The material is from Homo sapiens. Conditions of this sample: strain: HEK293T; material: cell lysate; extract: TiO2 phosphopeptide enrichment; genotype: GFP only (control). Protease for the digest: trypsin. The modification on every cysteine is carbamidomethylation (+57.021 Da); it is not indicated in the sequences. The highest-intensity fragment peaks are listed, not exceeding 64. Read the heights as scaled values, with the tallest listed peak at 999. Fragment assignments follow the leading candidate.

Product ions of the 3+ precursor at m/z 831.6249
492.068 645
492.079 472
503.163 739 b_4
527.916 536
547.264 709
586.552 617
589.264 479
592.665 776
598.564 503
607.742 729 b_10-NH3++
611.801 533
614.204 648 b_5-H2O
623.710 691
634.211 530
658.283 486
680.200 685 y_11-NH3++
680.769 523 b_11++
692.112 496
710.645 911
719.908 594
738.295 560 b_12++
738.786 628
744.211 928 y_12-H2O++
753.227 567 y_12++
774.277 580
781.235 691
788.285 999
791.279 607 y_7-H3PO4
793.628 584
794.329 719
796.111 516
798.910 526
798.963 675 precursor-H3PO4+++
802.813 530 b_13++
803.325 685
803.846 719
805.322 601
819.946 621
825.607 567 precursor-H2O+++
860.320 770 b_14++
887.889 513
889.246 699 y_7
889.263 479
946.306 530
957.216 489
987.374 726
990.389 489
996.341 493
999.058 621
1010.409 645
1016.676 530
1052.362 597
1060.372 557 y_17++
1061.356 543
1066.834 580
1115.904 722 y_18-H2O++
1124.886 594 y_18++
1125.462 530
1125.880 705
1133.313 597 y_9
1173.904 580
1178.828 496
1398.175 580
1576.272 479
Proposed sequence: DEEEEKEVENEDEDDDDS[Phospho]DK
ID confidence: 90%
Modified residues: phosphorylation on S18 | Elemental formula: C92H138N23O56P | Calculated mass: 2491.8395 Da | Mass error: +5.3 ppm | Bonds covered: 8 of 19 | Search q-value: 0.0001 | Measured neutral mass: 2491.853 Da